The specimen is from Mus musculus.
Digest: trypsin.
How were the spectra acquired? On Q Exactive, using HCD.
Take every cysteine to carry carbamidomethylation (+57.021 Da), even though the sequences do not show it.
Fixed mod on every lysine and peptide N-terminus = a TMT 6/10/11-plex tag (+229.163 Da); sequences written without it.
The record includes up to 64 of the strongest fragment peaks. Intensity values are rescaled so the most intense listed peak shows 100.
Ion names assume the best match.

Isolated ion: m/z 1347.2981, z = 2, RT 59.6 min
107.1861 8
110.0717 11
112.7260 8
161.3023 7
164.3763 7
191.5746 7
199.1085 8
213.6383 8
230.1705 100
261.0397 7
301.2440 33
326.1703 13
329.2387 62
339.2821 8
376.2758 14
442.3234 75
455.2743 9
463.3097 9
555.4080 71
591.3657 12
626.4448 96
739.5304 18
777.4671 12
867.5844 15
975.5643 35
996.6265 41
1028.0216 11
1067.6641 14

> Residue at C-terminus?
Lysine [K].

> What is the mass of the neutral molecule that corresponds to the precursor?
Taking the proton mass 1.00728 off the m/z and then multiplying by 2 gives 2692.582 Da.

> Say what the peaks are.
376.2758 (y1 +K); 463.3097 (y2 +S); 591.3657 (y3 +Q); 777.4671 (y5 +SV); 975.5643 (y7 +PT); 329.2387 (b1 +V); 442.3234 (b2 +L); 555.4080 (b3 +L); 626.4448 (b4 +A); 739.5304 (b5 +L); 867.5844 (b6 +Q); 996.6265 (b7 +E); 1067.6641 (b8 +A); 301.2440 (a1); 199.1085 (int PT); 326.1703 (int VPE); 230.1705 (cleaved tag)

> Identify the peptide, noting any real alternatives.
VLLALQEAVPEVVQPTSVQSK (0.99)

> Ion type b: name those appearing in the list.
b1, b2, b3, b4, b5, b6, b7 and b8.

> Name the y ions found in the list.
y1, y2, y3, y5 and y7.

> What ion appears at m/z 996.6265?
m/z: 996.6265 | Ion: b7 | Description: the first 7 residues (VLLALQE), charge 1+